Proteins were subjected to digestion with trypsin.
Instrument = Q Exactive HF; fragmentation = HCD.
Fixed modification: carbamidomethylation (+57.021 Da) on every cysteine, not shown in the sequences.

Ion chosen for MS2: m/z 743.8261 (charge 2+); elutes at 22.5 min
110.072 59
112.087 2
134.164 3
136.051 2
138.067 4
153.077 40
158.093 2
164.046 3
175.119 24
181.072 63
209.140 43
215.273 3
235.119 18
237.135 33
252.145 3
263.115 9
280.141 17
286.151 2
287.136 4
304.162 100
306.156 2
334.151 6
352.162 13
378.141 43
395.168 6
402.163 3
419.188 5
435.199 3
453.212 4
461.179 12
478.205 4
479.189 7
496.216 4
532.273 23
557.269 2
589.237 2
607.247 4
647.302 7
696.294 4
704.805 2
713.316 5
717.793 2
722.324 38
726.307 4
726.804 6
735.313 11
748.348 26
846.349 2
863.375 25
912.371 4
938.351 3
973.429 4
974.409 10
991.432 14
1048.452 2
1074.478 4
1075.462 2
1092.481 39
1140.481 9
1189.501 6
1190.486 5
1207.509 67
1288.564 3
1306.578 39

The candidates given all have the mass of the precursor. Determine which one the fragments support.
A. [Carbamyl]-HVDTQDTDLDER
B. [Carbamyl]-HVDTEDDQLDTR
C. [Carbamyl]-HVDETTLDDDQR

Option A, [Carbamyl]-HVDTQDTDLDER. Compare the matched b and y ions: 15 for A, 9 for B and 8 for C.

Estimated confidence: 0.90
Explained peaks:
- 175.119: y1
- 304.162: y2
- 419.188: y3
- 532.273: y4
- 647.302: y5
- 748.348: y6
- 863.375: y7
- 991.432: y8
- 1092.481: y9
- 1207.509: y10
- 1306.578: y11
- 181.072: b1
- 280.141: b2
- 395.168: b3
- 496.216: b4
- 158.093: y1-NH3
- 286.151: y2-H2O
- 287.136: y2-NH3
- 402.163: y3-NH3
- 846.349: y7-NH3
- 973.429: y8-H2O
- 974.409: y8-NH3
- 1074.478: y9-H2O
- 1075.462: y9-NH3
- 1189.501: y10-H2O
- 1190.486: y10-NH3
- 1288.564: y11-H2O
- 478.205: b4-H2O
- 607.247: b5-NH3
- 938.351: b8-NH3
- 153.077: a1
- 252.145: a2
- 735.313: prec-NH3^2
- 110.072: imm H
- 112.087: imm R-NH3